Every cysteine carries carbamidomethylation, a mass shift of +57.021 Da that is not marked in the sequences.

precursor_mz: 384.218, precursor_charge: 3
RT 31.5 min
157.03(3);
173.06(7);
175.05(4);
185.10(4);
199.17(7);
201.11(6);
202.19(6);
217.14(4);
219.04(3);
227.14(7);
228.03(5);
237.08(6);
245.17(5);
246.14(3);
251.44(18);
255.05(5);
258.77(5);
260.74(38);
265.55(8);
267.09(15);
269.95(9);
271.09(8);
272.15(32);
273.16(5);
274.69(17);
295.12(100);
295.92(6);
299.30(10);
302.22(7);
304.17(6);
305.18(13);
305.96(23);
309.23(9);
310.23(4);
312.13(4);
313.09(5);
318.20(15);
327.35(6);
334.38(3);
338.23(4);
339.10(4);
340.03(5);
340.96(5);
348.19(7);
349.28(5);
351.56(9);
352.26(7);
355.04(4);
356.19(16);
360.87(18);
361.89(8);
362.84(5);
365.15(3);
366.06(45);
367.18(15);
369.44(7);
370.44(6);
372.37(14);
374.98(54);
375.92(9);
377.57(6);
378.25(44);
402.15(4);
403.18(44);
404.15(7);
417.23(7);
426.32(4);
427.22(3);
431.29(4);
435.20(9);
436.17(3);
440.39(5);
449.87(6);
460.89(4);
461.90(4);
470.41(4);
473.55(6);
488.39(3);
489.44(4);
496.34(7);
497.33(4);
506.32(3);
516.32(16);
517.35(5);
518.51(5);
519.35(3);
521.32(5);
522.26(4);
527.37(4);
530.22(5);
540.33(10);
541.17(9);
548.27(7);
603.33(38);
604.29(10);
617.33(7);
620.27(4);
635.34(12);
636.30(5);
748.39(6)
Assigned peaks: y2 = 272.15; y3 = 403.18; y4 = 516.32; y5 = 603.33; b3 = 348.19; b4 = 435.20; b5 = 548.27; b5++ = 274.69; b6 = 635.34; b6++ = 318.20; b7 = 748.39; b7++ = 374.98; b6-H2O++ = 309.23; parent-H2O+++ = 378.25; y3 isotope = 404.15; b4 isotope = 436.17; y4 isotope = 517.35; y5 isotope = 604.29; b6 isotope = 636.30
Putative peptide: PLHSLSIMPR (confident)
Calculated monoisotopic mass: 1149.6328 Da; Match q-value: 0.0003; Precursor neutral mass: 1149.632 Da; Specificity: one end was not made by the enzyme

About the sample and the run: Sample conditions: run type: standard; material: synthetic tryptic peptide pool. The instrument was Orbitrap Fusion ETD, and the fragmentation method was CID. Fragment tolerance: 0.5 m/z. Origin: chemical peptide synthesis.